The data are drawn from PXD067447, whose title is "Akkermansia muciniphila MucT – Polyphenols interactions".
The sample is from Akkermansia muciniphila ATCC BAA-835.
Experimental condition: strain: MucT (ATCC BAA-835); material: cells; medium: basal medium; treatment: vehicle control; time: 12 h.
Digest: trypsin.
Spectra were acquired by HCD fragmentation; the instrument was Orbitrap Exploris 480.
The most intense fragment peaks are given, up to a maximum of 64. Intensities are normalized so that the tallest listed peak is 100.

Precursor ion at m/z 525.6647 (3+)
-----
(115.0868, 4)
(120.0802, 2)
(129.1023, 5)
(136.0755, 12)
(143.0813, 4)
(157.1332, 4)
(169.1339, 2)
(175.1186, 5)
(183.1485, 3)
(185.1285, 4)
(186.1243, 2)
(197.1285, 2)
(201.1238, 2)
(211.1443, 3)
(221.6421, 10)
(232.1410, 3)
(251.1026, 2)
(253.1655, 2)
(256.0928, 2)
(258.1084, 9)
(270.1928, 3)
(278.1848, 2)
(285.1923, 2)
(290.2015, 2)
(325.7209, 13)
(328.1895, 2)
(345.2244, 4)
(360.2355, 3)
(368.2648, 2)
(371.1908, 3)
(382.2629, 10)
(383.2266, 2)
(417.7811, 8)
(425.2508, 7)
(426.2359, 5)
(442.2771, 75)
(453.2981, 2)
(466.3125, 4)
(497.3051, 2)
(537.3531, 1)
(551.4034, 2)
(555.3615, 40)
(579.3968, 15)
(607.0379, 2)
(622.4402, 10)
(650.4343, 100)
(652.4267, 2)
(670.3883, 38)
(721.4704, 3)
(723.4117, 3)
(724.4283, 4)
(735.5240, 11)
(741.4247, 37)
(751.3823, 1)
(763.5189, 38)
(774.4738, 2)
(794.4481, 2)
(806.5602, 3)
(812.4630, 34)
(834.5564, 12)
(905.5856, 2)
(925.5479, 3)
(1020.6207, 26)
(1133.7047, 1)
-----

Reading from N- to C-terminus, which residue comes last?
R, arginine.

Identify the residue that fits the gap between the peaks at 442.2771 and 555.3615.
Gap: 113.0844 | Match: leucine or isoleucine (L/I) | Residue mass: 113.0841

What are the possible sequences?
1. LRPVLAIAADLPLGR (99%)

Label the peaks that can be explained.
115.09 → internal AA-CO
143.08 → internal AA
157.13 → internal LA-CO
169.13 → internal PV-CO
175.12 → y1
183.15 → internal LP-CO
185.13 → internal LA
197.13 → internal PV
211.14 → internal LP
221.64 → y4++
232.14 → y2
253.17 → b2-NH3
258.11 → internal AAD
270.19 → b2
278.18 → y5++
290.20 → b5++
325.72 → b6++
345.22 → y3
371.19 → internal IAAD
382.26 → b7++
417.78 → b8++
425.25 → y4-NH3
442.28 → y4
453.30 → b9++
466.31 → b4
551.40 → a5
555.36 → y5
579.40 → b5
622.44 → a6
650.43 → b6
670.39 → y6
723.41 → y7-H2O
735.52 → a7
741.42 → y7
763.52 → b7
794.45 → y8-H2O
806.56 → a8
812.46 → y8
834.56 → b8
905.59 → b9
925.55 → y9
1020.62 → b10
1133.70 → b11

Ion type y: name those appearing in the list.
y1, y2, y3, y4, y5, y6, y7, y8 and y9.